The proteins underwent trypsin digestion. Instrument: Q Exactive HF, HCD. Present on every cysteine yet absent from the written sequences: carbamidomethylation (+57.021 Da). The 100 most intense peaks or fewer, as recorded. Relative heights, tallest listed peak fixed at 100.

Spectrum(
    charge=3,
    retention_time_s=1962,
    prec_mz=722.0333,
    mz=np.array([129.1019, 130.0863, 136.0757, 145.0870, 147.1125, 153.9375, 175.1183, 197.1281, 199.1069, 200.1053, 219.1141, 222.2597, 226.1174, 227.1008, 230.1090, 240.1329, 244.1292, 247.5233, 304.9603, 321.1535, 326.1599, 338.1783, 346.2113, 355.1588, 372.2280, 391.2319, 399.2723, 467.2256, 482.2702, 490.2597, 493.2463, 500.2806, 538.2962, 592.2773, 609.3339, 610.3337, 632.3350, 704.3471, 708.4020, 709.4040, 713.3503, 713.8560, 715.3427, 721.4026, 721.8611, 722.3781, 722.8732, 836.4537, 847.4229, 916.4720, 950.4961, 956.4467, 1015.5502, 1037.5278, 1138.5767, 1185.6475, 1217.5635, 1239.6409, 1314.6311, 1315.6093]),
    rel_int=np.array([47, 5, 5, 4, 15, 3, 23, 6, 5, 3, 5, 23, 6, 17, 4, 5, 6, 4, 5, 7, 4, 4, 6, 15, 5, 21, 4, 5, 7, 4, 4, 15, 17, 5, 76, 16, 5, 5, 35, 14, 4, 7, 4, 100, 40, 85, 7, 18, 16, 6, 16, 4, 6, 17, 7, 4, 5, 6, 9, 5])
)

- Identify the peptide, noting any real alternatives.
  - KDKQPEQATTSNQVASLYR | firm

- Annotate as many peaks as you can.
  609.3339 = y5; 708.4020 = y6; 175.1183 = y1; 836.4537 = y7; 1037.5278 = y9; 538.2962 = y4; 227.1008 = b2-NH3; 610.3337 = y5 isotope; 950.4961 = y8; 355.1588 = int. QPE; 500.2806 = b4; 709.4040 = y6 isotope; 1138.5767 = y10; 321.1535 = y2-NH3; 482.2702 = b4-H2O; 226.1174 = b2-H2O; 244.1292 = b2; 1239.6409 = y11; 372.2280 = b3; 136.0757 = immonium Y; 338.1783 = y2

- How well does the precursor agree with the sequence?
  The calculated m/z comes out at 722.0379, for an error of -6.4 ppm.